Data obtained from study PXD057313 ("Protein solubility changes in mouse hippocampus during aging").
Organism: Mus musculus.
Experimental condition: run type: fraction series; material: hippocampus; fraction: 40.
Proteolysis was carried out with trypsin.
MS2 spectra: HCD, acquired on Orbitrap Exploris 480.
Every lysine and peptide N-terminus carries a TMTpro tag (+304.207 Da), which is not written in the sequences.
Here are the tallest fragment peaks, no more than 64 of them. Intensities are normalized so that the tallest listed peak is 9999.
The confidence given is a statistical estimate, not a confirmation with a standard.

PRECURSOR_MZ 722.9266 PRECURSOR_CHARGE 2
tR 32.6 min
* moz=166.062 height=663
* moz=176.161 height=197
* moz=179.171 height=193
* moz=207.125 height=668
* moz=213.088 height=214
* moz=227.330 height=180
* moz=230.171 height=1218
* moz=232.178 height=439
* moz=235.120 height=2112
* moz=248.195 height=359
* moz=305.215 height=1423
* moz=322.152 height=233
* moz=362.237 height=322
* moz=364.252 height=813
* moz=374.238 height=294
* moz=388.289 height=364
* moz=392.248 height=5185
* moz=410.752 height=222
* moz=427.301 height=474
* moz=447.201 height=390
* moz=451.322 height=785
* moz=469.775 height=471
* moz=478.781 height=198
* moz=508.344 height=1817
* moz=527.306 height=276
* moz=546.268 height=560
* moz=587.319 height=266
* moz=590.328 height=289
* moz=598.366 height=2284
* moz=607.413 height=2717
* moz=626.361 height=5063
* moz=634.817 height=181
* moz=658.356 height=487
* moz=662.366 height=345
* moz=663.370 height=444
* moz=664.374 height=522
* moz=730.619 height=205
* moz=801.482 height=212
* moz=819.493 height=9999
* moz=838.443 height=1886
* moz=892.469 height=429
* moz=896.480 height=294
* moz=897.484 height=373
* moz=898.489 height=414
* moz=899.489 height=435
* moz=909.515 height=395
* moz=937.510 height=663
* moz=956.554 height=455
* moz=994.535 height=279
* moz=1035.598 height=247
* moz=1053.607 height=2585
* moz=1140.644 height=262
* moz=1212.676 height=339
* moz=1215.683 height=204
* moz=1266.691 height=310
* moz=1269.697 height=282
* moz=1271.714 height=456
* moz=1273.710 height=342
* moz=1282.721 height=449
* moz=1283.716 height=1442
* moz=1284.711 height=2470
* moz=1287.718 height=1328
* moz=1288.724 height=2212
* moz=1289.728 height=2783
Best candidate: SPHPDVGK, probability 98%
Formula: C52[13C]14H107N13[15N]4O18; Error: +3.8 ppm; Matched intensity: 65%; Cleavages seen: 6 of 7; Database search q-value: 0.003; Species: Mus musculus
Peak annotations:
- 819.493: y5
- 392.248: b1
- 626.361: b3
- 607.413: y3
- 1053.607: y7
- 598.366: a3
- 235.120: PH internal
- 838.443: b5
- 508.344: y2
- 305.215: cleaved tag
- 364.252: a1
- 451.322: y1
- 207.125: PH-28 internal
- 937.510: b6
- 546.268: PHPDV internal
- 469.775: y6-18^2
- 956.554: y6
- 909.515: a6
- 447.201: PHPD internal
- 994.535: b7
- 527.306: y7^2
- 1035.598: y7-18
- 213.088: PD internal
- 801.482: y5-18
- 478.781: y6^2